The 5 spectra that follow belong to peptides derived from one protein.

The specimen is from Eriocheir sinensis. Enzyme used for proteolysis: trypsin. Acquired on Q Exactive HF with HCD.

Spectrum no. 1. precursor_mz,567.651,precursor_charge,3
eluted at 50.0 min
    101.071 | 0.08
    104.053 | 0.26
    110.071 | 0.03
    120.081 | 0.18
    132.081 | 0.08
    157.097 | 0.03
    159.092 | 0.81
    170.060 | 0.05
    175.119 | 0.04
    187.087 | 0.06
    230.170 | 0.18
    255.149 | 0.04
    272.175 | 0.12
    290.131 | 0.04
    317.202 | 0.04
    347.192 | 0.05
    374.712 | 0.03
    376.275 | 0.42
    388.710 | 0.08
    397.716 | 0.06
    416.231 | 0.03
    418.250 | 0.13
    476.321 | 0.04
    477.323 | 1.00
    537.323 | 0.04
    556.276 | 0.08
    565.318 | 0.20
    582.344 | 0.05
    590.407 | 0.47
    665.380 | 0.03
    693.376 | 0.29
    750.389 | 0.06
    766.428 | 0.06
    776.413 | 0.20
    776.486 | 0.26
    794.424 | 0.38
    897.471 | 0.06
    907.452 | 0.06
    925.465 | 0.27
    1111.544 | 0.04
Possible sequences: {"[TMT6plex]-STFQTMWITK[TMT6plex]": "99%"}
Annotation: 101.071 [Imm-Q] | 104.053 [Imm-M] | 120.081 [Imm-F] | 159.092 [Imm-W] | 230.170 [intact tag] | 317.202 [b1] | 376.275 [y1] | 418.250 [b2] | 477.323 [y2] | 537.323 [a3] | 565.318 [b3] | 590.407 [y3] | 665.380 [a4] | 693.376 [b4] | 766.428 [a5] | 776.413 [b5-H2O] | 776.486 [y4] | 794.424 [b5] | 897.471 [a6] | 907.452 [b6-H2O] | 925.465 [b6] | 1111.544 [b7]

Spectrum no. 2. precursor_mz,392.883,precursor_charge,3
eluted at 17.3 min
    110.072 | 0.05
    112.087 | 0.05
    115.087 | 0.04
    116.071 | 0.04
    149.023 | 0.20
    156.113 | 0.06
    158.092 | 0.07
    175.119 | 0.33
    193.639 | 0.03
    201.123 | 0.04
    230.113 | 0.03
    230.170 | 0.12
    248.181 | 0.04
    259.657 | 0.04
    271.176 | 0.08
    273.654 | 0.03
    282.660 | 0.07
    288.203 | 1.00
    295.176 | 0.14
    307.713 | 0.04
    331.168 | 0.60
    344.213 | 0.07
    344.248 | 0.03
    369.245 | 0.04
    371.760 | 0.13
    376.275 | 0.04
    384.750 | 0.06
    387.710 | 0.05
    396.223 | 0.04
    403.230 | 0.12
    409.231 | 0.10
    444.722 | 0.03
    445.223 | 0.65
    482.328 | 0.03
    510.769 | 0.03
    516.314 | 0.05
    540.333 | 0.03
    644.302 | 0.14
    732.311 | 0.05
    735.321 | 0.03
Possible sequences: {"[TMT6plex]-RC[Carbamidomethyl]DIDIR": "99%"}
Annotation: 112.087 [Imm-R-NH3] | 158.092 [y1-NH3] | 175.119 [y1] | 193.639 [b1 2+] | 230.170 [intact tag] | 271.176 [y2-NH3] | 273.654 [b2 2+] | 288.203 [y2] | 331.168 [b3 2+] | 387.710 [b4 2+] | 403.230 [y3] | 445.223 [b5 2+] | 516.314 [y4] | 644.302 [b3-NH3]

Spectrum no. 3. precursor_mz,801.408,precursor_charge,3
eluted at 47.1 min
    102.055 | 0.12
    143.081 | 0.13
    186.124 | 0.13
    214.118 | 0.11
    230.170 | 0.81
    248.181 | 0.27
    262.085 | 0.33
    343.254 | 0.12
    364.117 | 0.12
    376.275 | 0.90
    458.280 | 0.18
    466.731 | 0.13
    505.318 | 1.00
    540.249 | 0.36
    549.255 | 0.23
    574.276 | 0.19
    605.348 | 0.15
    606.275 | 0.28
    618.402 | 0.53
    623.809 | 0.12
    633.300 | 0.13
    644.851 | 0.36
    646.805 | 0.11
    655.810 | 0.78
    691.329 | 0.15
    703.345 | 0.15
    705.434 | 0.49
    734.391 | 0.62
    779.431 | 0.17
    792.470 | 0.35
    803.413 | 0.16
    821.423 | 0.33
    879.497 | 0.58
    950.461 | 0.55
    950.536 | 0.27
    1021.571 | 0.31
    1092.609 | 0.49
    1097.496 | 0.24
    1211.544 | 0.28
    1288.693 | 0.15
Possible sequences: {"[TMT6plex]-LDFESEM[Oxidation]NVAAASSSLEK[TMT6plex]": "99%"}
Annotation: 102.055 [Imm-E] | 143.081 [internal-AA] | 186.124 [internal-NV-CO] | 214.118 [internal-NV] | 230.170 [intact tag] | 262.085 [internal-M[Oxidation]N] | 343.254 [b1] | 364.117 [internal-SEM[Oxidation]] | 376.275 [y1] | 458.280 [b2] | 505.318 [y2] | 605.348 [b3] | 618.402 [y3] | 644.851 [y11-NH3 2+] | 705.434 [y4] | 734.391 [b4] | 792.470 [y5] | 803.413 [b5-H2O] | 821.423 [b5] | 879.497 [y6] | 950.461 [b6] | 950.536 [y7] | 1021.571 [y8] | 1092.609 [y9] | 1097.496 [b7] | 1211.544 [b8] | 1288.693 [y11-NH3]

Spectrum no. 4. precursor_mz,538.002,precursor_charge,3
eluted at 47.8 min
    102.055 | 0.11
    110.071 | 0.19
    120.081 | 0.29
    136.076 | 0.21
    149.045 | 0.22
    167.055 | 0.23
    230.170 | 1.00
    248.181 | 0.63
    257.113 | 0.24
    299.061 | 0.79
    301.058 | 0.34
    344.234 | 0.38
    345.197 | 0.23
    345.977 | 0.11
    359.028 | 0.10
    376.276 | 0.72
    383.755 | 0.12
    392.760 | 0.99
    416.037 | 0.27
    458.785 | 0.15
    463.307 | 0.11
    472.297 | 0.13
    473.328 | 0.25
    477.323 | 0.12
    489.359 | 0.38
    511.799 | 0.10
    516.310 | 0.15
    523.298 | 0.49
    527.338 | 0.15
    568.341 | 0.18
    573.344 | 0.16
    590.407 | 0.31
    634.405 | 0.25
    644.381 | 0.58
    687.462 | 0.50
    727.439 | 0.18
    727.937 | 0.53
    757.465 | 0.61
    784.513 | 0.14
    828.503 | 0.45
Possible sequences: {"[TMT6plex]-EITALAPPTIK[TMT6plex]": "90%"}
Annotation: 102.055 [Imm-E] | 230.170 [intact tag] | 344.234 [y4 2+] | 376.276 [y1] | 383.755 [y5-H2O 2+] | 392.760 [y5 2+] | 472.297 [b2] | 489.359 [y2] | 573.344 [b3] | 590.407 [y3] | 644.381 [b4] | 687.462 [y4] | 757.465 [b5] | 784.513 [y5] | 828.503 [b6]

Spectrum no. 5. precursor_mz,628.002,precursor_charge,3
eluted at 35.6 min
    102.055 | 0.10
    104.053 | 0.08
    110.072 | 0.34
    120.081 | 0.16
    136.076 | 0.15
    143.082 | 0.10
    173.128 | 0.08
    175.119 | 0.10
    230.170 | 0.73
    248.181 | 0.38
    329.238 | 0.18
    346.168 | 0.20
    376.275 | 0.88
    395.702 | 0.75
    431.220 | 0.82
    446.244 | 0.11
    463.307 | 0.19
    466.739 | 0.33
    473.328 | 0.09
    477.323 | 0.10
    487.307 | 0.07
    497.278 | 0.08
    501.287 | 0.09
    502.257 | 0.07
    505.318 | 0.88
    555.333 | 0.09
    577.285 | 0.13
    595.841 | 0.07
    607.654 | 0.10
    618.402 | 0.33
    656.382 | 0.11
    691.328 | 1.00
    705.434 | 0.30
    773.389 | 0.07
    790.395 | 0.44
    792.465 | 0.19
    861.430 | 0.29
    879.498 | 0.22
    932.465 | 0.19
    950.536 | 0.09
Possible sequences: {"[TMT6plex]-SEMNVAAASSSLEK[TMT6plex]": "99%"}
Annotation: 102.055 [Imm-E] | 104.053 [Imm-M] | 143.082 [internal-AA] | 230.170 [intact tag] | 376.275 [y1] | 446.244 [b2] | 487.307 [y2-H2O] | 505.318 [y2] | 577.285 [b3] | 618.402 [y3] | 691.328 [b4] | 705.434 [y4] | 790.395 [b5] | 792.465 [y5] | 861.430 [b6] | 879.498 [y6] | 932.465 [b7] | 950.536 [y7]

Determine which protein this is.
Skeletal muscle actin 1 (ActSK1, A0A0B5J9E4).

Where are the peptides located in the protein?
LDFESEMNVAAASSSLEK (222-239), SEMNVAAASSSLEK (226-239), RCDIDIR (285-291), EITALAPPTIK (317-327), STFQTMWITK (351-360).

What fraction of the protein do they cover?
Residues covered: 46; residues in the protein: 376; coverage: 12%.